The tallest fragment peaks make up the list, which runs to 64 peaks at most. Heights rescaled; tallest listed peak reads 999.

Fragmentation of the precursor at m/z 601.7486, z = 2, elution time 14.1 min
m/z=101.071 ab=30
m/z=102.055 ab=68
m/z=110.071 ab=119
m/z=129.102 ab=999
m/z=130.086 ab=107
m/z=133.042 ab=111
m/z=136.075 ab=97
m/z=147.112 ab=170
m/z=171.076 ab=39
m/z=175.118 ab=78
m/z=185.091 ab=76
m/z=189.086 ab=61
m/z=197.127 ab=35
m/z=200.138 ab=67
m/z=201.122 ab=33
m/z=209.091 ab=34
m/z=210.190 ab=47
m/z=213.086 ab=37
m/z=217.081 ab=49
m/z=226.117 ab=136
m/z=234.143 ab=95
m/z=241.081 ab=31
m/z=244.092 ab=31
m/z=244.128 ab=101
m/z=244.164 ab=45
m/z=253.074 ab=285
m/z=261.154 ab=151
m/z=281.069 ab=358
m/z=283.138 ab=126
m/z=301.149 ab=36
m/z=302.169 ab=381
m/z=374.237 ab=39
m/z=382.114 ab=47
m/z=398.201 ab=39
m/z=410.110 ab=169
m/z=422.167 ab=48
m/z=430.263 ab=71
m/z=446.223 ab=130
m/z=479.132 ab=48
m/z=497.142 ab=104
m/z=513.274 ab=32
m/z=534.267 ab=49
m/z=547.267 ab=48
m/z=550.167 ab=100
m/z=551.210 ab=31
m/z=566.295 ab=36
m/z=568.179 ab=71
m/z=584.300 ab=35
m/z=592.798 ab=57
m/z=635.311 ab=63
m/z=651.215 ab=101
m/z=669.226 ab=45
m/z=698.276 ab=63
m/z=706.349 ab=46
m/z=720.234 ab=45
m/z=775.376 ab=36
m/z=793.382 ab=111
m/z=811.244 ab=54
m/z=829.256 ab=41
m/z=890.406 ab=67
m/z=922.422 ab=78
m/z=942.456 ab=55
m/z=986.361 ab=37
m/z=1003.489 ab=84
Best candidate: C(+39.99)HESATC(+57.02)INK, likely, 75%
Peak labels:
102.055	immonium E
110.071	immonium H
129.102	y1-H2O
130.086	y1-NH3
133.042	immonium C(cam)
147.112	y1
189.086	internal-ES-CO
217.081	internal-ES
244.128	y2-NH3
253.074	a2
261.154	y2
281.069	b2
374.237	y3
382.114	a3
410.110	b3
479.132	b4-H2O
497.142	b4
534.267	y4
550.167	b5-H2O
568.179	b5
635.311	y5
651.215	b6-H2O
669.226	b6
706.349	y6
775.376	y7-H2O
793.382	y7
811.244	b7-H2O
829.256	b7
922.422	y8

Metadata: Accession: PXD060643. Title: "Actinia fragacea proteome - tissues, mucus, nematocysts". Species: Actinia fragacea. Conditions of this sample: extract: SDT buffer protein extract, trypsin digest. The proteins were cleaved with trypsin. For these measurements the instrument was Q Exactive HF and fragmentation was done by HCD.